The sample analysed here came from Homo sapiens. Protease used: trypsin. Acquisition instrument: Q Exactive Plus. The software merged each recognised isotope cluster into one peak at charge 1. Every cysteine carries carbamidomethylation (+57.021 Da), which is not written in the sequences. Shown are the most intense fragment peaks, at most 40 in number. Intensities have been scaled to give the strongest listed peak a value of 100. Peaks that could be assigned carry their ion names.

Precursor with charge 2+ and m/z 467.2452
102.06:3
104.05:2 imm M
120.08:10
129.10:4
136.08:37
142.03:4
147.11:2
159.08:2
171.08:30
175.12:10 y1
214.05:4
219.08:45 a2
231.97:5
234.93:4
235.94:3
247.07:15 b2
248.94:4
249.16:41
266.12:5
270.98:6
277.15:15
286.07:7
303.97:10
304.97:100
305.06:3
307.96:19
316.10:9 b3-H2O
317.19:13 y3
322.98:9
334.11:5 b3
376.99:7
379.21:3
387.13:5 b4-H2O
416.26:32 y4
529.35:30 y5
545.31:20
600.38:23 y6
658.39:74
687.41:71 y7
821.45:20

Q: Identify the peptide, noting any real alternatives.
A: DMSALVAAR [99%]

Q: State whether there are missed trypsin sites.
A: None were missed.